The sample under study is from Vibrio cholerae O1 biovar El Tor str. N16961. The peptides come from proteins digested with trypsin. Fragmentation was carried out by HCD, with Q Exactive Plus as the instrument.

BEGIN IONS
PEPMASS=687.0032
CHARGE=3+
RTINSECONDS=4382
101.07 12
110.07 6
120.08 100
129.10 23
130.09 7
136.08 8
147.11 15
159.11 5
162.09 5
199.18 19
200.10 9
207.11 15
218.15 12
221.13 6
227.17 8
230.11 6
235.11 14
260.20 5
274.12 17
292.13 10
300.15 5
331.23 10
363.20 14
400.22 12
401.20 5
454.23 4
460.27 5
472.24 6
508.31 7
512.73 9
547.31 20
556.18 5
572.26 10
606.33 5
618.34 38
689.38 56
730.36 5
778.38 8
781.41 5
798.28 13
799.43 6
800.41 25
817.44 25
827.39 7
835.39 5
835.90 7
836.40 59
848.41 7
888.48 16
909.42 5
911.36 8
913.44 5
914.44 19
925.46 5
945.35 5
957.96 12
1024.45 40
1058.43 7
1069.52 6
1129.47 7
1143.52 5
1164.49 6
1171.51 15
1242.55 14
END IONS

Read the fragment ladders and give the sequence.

The neutral mass is 2057.988 Da for the 3+ precursor at m/z 687.0032.

y ions in order from the C-terminus, measured from water plus a proton (19.018):
y1 147.11: +128.09 = K
y2 218.15: +71.04 = A
y3 331.23: +113.08 = L/I
y4 460.27: +129.04 = E
y5 547.31: +87.04 = S
y6 618.34: +71.03 = A
y7 689.38: +71.04 = A
y8 817.44: +128.06 = Q
y9 888.48: +71.04 = A
Subtracting the last y ion from MH+: 1170.52 = a gap, left open

Here is the b series, read from the N-terminus and starting from a proton (1.007):
b2 227.17: +226.16 = maybe L/I + L/I
b 606.33: +379.16 = a gap, left open
b 778.38: +172.05 = a gap that may be D + G (this step gives no order)
b 909.42: +131.04 = M
b 1024.45: +115.03 = D
b 1171.51: +147.06 = F
b 1242.55: +71.04 = A

Result: [226.16 Da][379.16 Da][172.05 Da]MDFAQAASELAK, incomplete where a mass is shown. Leu and Ile weigh the same, so both are written L.

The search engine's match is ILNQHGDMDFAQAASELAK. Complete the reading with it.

226.16: IL, 226.168 by calculation
379.16: NQH, 379.160 by calculation
172.05: GD, 172.048 by calculation
Whole peptide: calculated 2057.984 Da, measured 2057.988.

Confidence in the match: near certain, 99%
Annotated peaks:
Q immonium: 101.07
H immonium: 110.07
F immonium: 120.08
y1-H2O: 129.10
y1-NH3: 130.09
y1: 147.11
a2: 199.18
internal-AQ: 200.10
y2: 218.15
b2: 227.17
internal-AAS: 230.11
y3: 331.23
y8-H2O^2+: 400.22
internal-ASEL: 401.20
y4: 460.27
b9^2+: 512.73
y5: 547.31
b5: 606.33
y6: 618.34
y7: 689.38
b7: 778.38
y8-H2O: 799.43
y8-NH3: 800.41
y8: 817.44
y9: 888.48
b8: 909.42
b9: 1024.45
a10: 1143.52
b10: 1171.51
b11: 1242.55